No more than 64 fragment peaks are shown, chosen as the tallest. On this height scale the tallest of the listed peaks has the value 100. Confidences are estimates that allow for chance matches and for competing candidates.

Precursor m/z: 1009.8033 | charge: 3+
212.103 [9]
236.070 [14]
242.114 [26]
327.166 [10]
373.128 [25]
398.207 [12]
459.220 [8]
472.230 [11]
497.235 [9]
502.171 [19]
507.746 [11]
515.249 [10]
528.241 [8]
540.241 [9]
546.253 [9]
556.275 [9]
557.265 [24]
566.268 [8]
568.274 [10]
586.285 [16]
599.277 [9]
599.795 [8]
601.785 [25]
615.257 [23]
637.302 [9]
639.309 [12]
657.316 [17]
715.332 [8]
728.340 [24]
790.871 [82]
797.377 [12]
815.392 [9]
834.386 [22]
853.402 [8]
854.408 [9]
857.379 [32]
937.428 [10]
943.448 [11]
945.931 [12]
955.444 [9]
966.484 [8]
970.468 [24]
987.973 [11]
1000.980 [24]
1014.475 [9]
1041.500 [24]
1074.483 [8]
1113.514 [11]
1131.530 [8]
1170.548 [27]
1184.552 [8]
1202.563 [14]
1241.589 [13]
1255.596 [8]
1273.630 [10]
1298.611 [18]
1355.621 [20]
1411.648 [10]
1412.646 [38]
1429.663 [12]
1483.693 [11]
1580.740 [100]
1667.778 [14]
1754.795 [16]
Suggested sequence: STAPSAAASASASAAASSPAGGGAEALELLEHC(cam)G [secure]
PTMs: carbamidomethylation on C33 | Calculated monoisotopic mass: 3026.3887 Da | Error: -0.2 ppm | Explained intensity: 71% | Source protein: Transcription intermediary factor 1-beta (TRIM28, Q13263) | Protein positions: 33-66 | Organism: Homo sapiens | Precursor neutral mass: 3026.388 Da | Termini: one end was not made by the enzyme
Annotation: y2 = 236.070 | b3-H2O = 242.114 | APSA internal = 327.166 | y3 = 373.128 | b6-H2O = 497.235 | y4 = 502.171 | b6 = 515.249 | b7-H2O = 568.274 | b7 = 586.285 | y5 = 615.257 | b8-H2O = 639.309 | b8 = 657.316 | y6 = 728.340 | y16^2 = 790.871 | b10-H2O = 797.377 | b10 = 815.392 | y17^2 = 834.386 | y7 = 857.379 | b12-H2O = 955.444 | y8 = 970.468 | y9 = 1041.500 | b14-H2O = 1113.514 | b14 = 1131.530 | y10 = 1170.548 | b15-H2O = 1184.552 | b15 = 1202.563 | y11 = 1241.589 | b16-H2O = 1255.596 | y12 = 1298.611 | y13 = 1355.621 | y14 = 1412.646 | b18-H2O = 1429.663 | y15 = 1483.693 | y16 = 1580.740 | y17 = 1667.778 | y18 = 1754.795

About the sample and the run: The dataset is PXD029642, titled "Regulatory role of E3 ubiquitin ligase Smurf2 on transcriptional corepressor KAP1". The biological material was derived from Homo sapiens. Digest: trypsin. The measurements used Q Exactive as the mass spectrometer and HCD for fragmentation.